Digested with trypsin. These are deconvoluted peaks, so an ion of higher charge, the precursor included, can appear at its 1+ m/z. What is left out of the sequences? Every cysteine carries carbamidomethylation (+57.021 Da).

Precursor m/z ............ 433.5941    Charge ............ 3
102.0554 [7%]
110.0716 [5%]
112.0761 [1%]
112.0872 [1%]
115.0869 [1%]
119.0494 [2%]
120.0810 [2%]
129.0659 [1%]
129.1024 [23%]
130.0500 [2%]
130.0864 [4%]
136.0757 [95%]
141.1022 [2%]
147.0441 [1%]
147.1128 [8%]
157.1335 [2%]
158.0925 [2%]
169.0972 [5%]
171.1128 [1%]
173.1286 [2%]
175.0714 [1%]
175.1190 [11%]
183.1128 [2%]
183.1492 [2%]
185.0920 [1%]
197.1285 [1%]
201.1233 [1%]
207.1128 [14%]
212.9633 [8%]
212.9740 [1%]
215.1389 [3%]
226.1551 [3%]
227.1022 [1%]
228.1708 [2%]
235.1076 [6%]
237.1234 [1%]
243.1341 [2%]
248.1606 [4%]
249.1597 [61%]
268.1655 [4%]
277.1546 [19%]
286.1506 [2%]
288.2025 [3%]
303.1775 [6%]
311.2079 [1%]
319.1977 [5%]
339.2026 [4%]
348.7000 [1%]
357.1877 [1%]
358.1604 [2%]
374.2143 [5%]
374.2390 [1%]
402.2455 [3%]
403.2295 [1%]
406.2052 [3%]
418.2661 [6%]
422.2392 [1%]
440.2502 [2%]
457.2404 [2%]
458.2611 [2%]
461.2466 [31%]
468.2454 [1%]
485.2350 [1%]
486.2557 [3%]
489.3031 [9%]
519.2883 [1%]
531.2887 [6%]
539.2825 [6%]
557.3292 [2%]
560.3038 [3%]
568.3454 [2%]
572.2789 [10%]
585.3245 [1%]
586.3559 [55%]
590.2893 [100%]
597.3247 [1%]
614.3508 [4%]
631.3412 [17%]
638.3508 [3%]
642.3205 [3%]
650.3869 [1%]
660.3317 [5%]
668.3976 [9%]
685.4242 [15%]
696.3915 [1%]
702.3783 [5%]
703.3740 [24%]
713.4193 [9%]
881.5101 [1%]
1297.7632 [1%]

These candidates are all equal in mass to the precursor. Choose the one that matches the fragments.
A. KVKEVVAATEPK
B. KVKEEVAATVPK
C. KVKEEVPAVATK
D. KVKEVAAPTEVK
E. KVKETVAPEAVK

KVKEEVPAVATK, candidate C.

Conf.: confident, 99%
Labelled peaks: Imm-E 102.0554 | y1-H2O 129.1024 | y1-NH3 130.0864 | y1 147.1128 | y4-NH3²⁺ 201.1233 | b2 228.1708 | y2 248.1606 | y3 319.1977 | b6-NH3²⁺ 348.7000 | y4 418.2661 | y5 489.3031 | y6-H2O 568.3454 | y6 586.3559 | b5-NH3 597.3247 | b5 614.3508 | y7-NH3 668.3976 | y7 685.4242 | b6-NH3 696.3915 | b6 713.4193 | b8 881.5101